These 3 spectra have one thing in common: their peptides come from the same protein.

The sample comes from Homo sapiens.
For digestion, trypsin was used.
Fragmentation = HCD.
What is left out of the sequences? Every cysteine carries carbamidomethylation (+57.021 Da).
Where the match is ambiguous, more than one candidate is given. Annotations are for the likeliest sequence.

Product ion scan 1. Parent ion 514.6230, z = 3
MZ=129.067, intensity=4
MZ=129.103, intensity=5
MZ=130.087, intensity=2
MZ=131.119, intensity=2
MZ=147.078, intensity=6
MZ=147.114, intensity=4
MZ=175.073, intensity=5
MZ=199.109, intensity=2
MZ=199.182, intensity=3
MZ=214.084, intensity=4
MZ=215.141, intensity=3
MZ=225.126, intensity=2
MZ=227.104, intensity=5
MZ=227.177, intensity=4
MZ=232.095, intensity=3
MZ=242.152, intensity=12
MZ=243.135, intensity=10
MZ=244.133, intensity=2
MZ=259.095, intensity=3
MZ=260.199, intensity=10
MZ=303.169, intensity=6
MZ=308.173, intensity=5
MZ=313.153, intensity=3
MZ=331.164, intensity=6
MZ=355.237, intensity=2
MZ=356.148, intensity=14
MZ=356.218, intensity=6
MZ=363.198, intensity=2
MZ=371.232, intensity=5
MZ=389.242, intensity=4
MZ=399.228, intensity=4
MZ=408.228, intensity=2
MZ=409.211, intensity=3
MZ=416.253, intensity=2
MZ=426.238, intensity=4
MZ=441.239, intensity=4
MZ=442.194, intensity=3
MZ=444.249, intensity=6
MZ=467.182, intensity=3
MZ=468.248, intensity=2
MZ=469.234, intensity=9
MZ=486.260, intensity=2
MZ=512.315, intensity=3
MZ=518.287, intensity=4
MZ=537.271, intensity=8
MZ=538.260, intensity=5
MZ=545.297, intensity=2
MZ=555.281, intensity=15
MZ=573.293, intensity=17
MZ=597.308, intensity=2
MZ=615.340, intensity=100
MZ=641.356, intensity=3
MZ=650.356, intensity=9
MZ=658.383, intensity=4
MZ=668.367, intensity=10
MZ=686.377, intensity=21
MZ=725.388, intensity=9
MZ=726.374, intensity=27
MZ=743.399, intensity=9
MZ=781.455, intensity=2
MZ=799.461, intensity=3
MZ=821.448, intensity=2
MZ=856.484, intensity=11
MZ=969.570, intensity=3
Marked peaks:
y1 +K	147.114
y2 +I	260.199
y3 +E	389.242
y4 +E	518.287
y5 +P	615.340
y5^2+	308.173
y6 +Q	743.399
y7 +L	856.484
y8 +I	969.570
b2 +SS	175.073
b3 +G	232.095
b4 +V	331.164
b5 +L	444.249
b6 +E	573.293
b7 +I	686.377
b8 +L	799.461
y1-18	129.103
y1-17	130.087
y3-18	371.232
y6-18	725.388
y6-17	726.374
y6-18^2+	363.198
b3-18	214.084
b4-18	313.153
b5-18	426.238
b6-18	555.281
b7-18	668.367
b8-18	781.455
a2	147.078
a4	303.169
a5	416.253
a6	545.297
a7	658.383
int PE-28	199.109
int IL-28	199.182
int LE-28	215.141
int LE-18	225.126
int PE	227.104
int IL	227.177
int LQ	242.152
int LE	243.135
int SGV	244.133
int EE	259.095
int ILQ	355.237
int PEE	356.148
int LEI	356.218
int GVLE	399.228
int LQPE	468.248
int PEEI	469.234
Match: SSGVLEILQPEEIK [confident]

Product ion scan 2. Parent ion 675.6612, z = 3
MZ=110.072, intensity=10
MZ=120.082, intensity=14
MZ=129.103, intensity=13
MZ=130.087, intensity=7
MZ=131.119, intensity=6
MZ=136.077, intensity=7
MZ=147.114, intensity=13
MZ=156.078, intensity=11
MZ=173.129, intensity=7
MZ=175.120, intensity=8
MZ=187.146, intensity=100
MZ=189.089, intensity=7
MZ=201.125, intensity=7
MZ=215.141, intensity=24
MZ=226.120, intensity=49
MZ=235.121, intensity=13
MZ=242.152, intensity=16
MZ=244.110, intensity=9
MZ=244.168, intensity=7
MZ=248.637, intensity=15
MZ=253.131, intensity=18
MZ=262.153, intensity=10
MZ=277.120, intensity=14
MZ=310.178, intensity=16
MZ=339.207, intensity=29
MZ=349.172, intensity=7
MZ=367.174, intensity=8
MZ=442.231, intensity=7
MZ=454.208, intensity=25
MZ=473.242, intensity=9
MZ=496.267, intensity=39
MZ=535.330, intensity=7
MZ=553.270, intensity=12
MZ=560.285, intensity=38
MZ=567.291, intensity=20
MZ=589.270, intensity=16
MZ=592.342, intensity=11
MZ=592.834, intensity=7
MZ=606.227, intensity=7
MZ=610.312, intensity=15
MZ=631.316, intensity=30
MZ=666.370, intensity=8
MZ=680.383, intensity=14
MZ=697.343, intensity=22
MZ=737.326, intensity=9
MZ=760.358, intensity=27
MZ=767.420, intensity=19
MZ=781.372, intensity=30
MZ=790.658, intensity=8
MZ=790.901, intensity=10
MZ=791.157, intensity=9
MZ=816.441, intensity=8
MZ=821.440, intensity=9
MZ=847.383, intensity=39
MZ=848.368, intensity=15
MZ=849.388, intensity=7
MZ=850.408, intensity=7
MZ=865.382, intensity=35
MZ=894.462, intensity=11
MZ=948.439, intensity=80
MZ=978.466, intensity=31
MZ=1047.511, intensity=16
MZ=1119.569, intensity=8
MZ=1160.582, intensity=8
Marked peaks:
y1 +K	147.114
y2 +Y	310.178
y3 +Y	473.242
y5 +AS	631.316
y6 +E	760.358
y7 +S	847.383
y8 +T	948.439
y9 +V	1047.511
y10 +L	1160.582
b2 +LQ	242.152
b4 +EA	442.231
b5 +M[+15.9949]	589.270
b7 +FE	865.382
b8 +L	978.466
y1-18	129.103
y1-17	130.087
imm F	120.082
imm Y	136.077
Match: LQEAM[+15.9949]FELVTSEASYYK [confident]

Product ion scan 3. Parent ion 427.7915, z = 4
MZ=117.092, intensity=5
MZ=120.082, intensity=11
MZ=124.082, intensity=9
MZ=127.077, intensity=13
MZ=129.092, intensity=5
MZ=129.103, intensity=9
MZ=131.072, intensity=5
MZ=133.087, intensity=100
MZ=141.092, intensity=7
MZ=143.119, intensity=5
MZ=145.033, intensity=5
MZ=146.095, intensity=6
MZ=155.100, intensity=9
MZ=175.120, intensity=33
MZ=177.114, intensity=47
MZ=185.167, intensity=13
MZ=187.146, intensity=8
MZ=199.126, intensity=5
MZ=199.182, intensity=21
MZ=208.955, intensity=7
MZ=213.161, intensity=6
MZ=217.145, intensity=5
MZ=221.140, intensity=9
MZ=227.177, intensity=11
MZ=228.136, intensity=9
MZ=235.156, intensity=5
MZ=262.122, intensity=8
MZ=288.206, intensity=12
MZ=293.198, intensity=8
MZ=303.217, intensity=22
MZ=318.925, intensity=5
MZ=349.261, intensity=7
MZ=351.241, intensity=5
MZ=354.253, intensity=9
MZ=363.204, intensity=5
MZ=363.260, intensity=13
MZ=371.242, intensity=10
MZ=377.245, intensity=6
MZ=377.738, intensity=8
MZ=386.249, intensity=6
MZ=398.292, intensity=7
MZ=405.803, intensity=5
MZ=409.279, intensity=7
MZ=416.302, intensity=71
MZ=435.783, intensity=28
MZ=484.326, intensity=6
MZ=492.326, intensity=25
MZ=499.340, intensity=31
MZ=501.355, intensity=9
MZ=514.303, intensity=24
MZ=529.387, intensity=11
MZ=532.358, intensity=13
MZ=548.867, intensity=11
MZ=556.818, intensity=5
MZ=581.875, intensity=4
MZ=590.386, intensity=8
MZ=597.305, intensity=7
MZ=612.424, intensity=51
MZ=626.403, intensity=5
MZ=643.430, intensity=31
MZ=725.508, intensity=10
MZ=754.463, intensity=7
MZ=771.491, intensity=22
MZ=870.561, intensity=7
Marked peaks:
y1 +R	175.120
y2 +K	303.217
y3 +L	416.302
y4 +I	529.387
y5 +N	643.430
y6 +Q	771.491
y6^2+	386.249
y7 +V	870.561
y7^2+	435.783
y8^2+ +L	492.326
y9^2+ +L	548.867
y13^3+	532.358
b3 +ITR	371.242
b4 +L	484.326
b5 +K	612.424
b6 +L	725.508
b6^2+	363.260
b10^2+	590.386
y3-18	398.292
y5-17	626.403
y6-17	754.463
y6-17^2+	377.738
b6-18^2+	354.253
b10-17^2+	581.875
a2	187.146
int LV-28	185.167
int LL-28	199.182
int LV	213.161
int LL	227.177
int VQ	228.136
int TRLK	499.340
Match: ITRLKLLVQNILKR [confident]

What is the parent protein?
Ephexin-1 (NGEF, Q8N5V2).

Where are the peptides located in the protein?
SSGVLEILQPEEIK (260-273), LQEAMFELVTSEASYYK (274-290), ITRLKLLVQNILKR (416-429).

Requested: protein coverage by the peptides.
6%, that is 45 of 710 residues.